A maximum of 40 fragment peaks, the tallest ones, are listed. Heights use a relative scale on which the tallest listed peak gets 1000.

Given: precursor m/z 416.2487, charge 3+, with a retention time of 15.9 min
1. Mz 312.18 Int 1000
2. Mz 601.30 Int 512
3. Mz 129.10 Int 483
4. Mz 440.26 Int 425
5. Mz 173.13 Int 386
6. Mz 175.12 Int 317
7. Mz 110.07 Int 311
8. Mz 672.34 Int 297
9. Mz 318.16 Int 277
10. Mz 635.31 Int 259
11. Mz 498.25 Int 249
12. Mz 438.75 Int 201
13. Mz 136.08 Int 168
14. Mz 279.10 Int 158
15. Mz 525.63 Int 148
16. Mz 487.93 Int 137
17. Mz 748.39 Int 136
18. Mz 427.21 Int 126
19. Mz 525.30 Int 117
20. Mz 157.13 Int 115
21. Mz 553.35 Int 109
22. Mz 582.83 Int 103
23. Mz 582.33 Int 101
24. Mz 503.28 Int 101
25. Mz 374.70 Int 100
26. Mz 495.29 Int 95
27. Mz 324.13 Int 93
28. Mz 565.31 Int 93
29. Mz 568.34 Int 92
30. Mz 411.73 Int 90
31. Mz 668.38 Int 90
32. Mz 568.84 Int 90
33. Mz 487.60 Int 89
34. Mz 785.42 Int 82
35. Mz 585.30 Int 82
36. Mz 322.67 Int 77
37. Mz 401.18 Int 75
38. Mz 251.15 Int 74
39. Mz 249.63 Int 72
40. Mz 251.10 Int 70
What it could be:
  ALGVVGGYVAGRK [60%]
Precursor neutral mass: 1245.724 Da
Labelled peaks:
1. Mz 312.18 Int 1000 [?]
2. Mz 601.30 Int 512 [?]
3. Mz 129.10 Int 483 [y1-H2O]
4. Mz 440.26 Int 425 [?]
5. Mz 173.13 Int 386 [?]
6. Mz 175.12 Int 317 [?]
7. Mz 110.07 Int 311 [?]
8. Mz 672.34 Int 297 [?]
9. Mz 318.16 Int 277 [?]
10. Mz 635.31 Int 259 [?]
11. Mz 498.25 Int 249 [?]
12. Mz 438.75 Int 201 [?]
13. Mz 136.08 Int 168 [immonium Y]
14. Mz 279.10 Int 158 [?]
15. Mz 525.63 Int 148 [?]
16. Mz 487.93 Int 137 [?]
17. Mz 748.39 Int 136 [?]
18. Mz 427.21 Int 126 [?]
19. Mz 525.30 Int 117 [?]
20. Mz 157.13 Int 115 [a2]
21. Mz 553.35 Int 109 [?]
22. Mz 582.83 Int 103 [?]
23. Mz 582.33 Int 101 [?]
24. Mz 503.28 Int 101 [?]
25. Mz 374.70 Int 100 [?]
26. Mz 495.29 Int 95 [?]
27. Mz 324.13 Int 93 [?]
28. Mz 565.31 Int 93 [?]
29. Mz 568.34 Int 92 [?]
30. Mz 411.73 Int 90 [?]
31. Mz 668.38 Int 90 [?]
32. Mz 568.84 Int 90 [?]
33. Mz 487.60 Int 89 [?]
34. Mz 785.42 Int 82 [?]
35. Mz 585.30 Int 82 [?]
36. Mz 322.67 Int 77 [?]
37. Mz 401.18 Int 75 [?]
38. Mz 251.15 Int 74 [?]
39. Mz 249.63 Int 72 [?]
40. Mz 251.10 Int 70 [?]
Probable co-eluting peptide: SLREDALKLHADHR, 4+, precursor 415.98. Ions: y1 (175.12), y2 (312.18), y3 (427.21), y4 (498.25), b5 (601.30), y6 (748.39), b7 (785.42)

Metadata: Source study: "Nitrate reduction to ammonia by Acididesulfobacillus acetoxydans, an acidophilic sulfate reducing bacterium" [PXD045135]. This sample is of Acididesulfobacillus acetoxydans origin. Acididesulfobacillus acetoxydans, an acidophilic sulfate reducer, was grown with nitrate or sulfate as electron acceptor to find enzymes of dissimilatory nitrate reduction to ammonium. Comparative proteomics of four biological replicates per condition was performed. Sample conditions: strain: DSM 29876; material: cells; medium: anoxic basal medium with glycerol and yeast extract; time: mid-exponential phase; treatment: nitrate as electron acceptor (20 mM nitrate). Digestion of the proteins employed trypsin. Run on Orbitrap Exploris 480, fragmented with HCD.